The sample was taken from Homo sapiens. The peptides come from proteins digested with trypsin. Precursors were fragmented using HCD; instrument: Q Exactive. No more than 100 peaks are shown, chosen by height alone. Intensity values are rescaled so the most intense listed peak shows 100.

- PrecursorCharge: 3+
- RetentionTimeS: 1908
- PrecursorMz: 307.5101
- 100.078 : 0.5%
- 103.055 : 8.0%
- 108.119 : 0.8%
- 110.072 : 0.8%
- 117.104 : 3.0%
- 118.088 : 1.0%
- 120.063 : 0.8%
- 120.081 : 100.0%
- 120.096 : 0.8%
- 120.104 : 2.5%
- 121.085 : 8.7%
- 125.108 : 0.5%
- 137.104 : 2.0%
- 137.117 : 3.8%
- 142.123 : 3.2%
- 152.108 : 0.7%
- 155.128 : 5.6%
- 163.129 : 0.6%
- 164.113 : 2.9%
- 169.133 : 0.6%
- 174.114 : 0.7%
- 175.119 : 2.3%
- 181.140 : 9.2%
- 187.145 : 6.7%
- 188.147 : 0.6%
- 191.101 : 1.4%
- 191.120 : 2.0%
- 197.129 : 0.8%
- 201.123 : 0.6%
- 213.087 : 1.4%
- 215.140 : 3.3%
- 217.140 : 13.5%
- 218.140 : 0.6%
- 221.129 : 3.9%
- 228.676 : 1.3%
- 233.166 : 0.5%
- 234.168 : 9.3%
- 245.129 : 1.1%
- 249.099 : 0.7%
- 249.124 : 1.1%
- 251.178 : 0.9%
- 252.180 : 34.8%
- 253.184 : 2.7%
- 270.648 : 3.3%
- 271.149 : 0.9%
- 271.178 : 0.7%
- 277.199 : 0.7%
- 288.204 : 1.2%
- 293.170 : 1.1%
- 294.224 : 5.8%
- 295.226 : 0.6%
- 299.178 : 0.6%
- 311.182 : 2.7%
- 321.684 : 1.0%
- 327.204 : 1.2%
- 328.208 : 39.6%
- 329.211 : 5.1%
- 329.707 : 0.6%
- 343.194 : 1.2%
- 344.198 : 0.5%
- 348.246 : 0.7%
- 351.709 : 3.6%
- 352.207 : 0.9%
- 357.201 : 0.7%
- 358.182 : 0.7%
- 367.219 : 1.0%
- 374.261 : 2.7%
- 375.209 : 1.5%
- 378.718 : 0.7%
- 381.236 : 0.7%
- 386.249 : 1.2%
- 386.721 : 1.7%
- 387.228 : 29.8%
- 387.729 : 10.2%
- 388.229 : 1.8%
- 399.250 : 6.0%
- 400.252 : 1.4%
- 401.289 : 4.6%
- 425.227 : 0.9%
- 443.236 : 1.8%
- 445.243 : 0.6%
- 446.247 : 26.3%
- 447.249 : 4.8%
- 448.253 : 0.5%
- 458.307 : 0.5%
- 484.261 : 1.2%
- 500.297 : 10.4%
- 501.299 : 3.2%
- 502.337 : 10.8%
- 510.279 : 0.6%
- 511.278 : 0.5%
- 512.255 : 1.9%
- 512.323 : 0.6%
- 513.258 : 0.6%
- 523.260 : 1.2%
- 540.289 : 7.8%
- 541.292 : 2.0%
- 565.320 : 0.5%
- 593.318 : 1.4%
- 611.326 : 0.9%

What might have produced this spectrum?
FAR[Label:13C(6)]PDFR[Label:13C(6)] 0.99

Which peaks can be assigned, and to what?
Imm-F at 120.081 | Imm-F M+1 at 121.085 | y1-H2O at 163.129 | y1-NH3 at 164.113 | y1 at 181.140 | b3++ at 191.120 | int(PD) at 213.087 | int(AR[Label:13C(6)]) at 234.168 | y4++ at 270.648 | y4++ M+1 at 271.149 | y2-NH3 at 311.182 | y2 at 328.208 | y2 M+1 at 329.211 | y5-NH3++ at 343.194 | y5++ at 351.709 | y5++ M+1 at 352.207 | int(R[Label:13C(6)]PD) at 375.209 | y6-NH3++ at 378.718 | b3 at 381.236 | y6++ at 387.228 | y6++ M+1 at 387.729 | y6++ M+2 at 388.229 | y3-H2O at 425.227 | y3 at 443.236 | int(AR[Label:13C(6)]PD) at 446.247 | int(AR[Label:13C(6)]PD) M+1 at 447.249 | int(AR[Label:13C(6)]PD) M+2 at 448.253 | y4-NH3 at 523.260 | y4 at 540.289 | y4 M+1 at 541.292 | a5 at 565.320 | b5 at 593.318

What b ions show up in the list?
b3 and b5.

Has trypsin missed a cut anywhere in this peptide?
None.

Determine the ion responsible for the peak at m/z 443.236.
Peak at m/z 443.236, assigned y3: the last 3 residues (DFR), charge 1+.